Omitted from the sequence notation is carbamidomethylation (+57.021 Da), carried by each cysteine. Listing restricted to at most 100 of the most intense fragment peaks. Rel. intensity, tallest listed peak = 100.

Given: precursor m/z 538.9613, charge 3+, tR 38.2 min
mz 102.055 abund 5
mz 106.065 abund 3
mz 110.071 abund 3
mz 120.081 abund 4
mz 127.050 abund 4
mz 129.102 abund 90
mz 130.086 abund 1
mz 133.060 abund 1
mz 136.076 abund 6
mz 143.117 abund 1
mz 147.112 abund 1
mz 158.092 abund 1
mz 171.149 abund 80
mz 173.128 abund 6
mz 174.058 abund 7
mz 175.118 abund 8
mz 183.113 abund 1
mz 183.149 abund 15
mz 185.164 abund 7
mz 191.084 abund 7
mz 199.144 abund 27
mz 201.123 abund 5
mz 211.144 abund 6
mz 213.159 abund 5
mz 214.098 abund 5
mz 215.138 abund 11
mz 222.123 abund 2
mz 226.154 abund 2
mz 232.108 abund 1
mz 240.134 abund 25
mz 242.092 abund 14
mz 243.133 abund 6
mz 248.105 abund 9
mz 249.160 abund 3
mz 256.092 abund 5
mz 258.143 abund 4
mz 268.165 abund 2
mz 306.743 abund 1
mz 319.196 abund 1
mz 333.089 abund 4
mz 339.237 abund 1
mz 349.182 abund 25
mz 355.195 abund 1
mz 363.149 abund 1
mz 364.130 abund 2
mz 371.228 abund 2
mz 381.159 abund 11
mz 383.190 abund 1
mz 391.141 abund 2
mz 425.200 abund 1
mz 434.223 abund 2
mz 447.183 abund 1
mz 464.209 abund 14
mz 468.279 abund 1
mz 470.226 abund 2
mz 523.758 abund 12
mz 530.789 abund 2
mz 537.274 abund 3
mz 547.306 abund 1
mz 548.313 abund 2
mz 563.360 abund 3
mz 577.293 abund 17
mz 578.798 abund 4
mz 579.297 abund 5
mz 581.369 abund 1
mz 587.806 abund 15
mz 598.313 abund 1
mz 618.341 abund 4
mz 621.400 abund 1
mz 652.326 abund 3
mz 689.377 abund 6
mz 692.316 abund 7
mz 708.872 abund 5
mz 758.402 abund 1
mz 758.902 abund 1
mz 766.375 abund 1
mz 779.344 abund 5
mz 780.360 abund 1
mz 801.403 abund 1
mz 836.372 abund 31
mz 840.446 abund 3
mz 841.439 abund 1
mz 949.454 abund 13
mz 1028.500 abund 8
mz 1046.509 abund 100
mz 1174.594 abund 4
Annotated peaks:
- y(1)+, 175.118
- y(3)+, 349.182
- y(4)+, 464.209
- y(5)+, 577.293
- y(6)+, 692.316
- y(7)+, 779.344
- y(8)+, 836.372
- y(9)+, 949.454
- y(10)+, 1046.509
- y(10)++, 523.758
- y(11)+, 1174.594
- y(11)++, 587.806
- y(12)++, 652.326
- y(13)++, 708.872
- y(14)++, 758.402
- b(2)+, 199.144
- y(1)-NH3+, 158.092
- y(4)-NH3+, 447.183
- y(10)-H2O+, 1028.500
- y(11)-H2O++, 578.798
- y(11)-NH3++, 579.297
- a(2)+, 171.149
- int. PI-CO, 183.149
- int. VL-CO, 185.164
- int. PI, 211.144
- int. VL, 213.159
- int. LE-CO, 215.138
- int. KP, 226.154
- int. EK-H2O, 240.134
- int. LE, 243.133
- int. EK, 258.143
- int. PIG, 268.165
- int. KPI, 339.237
- int. EKP, 355.195
- int. LEK, 371.228
- int. LEKP, 468.279
- int. PIGSD, 470.226
- immonium E, 102.055
- y(14)++ 13C, 758.902
Possible peptides:
1. VVLEKPIGSDLDSSR (prob. 0.99)
Modifications: none; Calculated mass: 1613.8625 Da; Share of listed intensity explained: 67%; Cleavages seen: 13 of 14

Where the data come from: Proteins were subjected to digestion with trypsin. Acquisition instrument: Q Exactive.